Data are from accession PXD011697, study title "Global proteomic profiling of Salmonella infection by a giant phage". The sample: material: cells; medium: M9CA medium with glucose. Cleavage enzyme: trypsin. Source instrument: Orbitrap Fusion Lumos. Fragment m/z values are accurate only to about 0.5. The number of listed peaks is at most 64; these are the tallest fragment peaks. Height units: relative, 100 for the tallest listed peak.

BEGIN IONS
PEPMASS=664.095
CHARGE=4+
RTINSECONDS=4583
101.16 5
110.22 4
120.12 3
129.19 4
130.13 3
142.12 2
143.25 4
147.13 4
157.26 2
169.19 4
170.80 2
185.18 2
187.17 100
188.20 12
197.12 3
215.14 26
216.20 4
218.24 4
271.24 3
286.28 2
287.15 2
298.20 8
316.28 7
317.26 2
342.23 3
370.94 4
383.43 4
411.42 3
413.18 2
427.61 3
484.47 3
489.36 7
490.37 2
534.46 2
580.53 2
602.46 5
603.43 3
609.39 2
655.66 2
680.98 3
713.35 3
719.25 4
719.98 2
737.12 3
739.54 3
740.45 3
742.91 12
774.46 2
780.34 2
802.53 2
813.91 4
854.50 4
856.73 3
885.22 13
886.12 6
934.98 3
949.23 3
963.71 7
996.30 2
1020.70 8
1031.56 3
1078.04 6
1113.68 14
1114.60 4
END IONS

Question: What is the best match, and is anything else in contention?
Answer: TLTIADNGVGMNRDEVIDHLGTIAK
ID confidence: 0.99
Alternative assignments: none

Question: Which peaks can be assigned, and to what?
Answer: 147.13 -> y1, 218.24 -> y2, 489.36 -> y5, 602.46 -> y6, 739.54 -> y7, 854.50 -> y8, 885.22 -> y16²⁺, 215.14 -> b2, 316.28 -> b3, 197.12 -> b2-H2O, 298.20 -> b3-H2O, 187.17 -> a2, 490.37 -> y5 13C